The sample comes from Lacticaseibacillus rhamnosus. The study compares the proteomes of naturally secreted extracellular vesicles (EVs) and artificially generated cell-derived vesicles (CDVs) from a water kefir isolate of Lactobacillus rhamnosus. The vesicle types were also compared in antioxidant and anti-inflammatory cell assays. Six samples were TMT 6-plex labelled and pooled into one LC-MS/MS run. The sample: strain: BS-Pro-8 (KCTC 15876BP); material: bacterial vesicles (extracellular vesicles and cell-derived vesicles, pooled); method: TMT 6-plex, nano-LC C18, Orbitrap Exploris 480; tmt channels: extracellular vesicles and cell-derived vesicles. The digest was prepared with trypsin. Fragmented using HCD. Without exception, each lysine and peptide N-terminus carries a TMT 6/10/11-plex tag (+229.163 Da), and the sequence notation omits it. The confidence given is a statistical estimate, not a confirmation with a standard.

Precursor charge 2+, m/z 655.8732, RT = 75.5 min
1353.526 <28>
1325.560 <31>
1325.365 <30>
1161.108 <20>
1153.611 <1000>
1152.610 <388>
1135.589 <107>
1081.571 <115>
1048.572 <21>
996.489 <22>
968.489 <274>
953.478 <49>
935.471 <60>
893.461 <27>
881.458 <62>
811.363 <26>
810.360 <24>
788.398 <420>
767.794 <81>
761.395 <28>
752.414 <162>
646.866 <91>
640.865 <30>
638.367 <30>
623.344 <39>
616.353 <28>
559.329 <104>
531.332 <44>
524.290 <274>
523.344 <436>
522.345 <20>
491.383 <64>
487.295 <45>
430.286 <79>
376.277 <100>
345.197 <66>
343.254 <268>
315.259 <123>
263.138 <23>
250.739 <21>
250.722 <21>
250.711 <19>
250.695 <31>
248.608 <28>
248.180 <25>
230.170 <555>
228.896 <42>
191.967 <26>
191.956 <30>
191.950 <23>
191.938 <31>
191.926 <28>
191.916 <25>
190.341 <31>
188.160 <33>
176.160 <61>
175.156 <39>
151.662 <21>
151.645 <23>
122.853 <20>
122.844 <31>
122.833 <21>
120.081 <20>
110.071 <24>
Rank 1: LSEGGDFK, probability 0.99
Mods: only the fixed ones; Molecular formula: C53[13C]8H97N11[15N]2O18; Precursor mass error: +2.7 ppm; Source protein: Ribonuclease R (rnr, A0A7Y7QEJ4); Protein positions: 34-41; Protein's organism: Lacticaseibacillus rhamnosus; Observed mass: 1309.732 Da; Residues whose order the peaks leave open: none
Assigned peaks: y1 = 376.277 | y2 = 523.344 | y3 = 638.367 | y5 = 752.414 | y6 = 881.458 | y7 = 968.489 | b1 = 343.254 | b2 = 430.286 | b3 = 559.329 | b4 = 616.353 | b6 = 788.398 | b7 = 935.471 | a1 = 315.259 | a3 = 531.332 | precursor-H2O 2+ = 646.866 | immonium F = 120.081 | intact tag = 230.170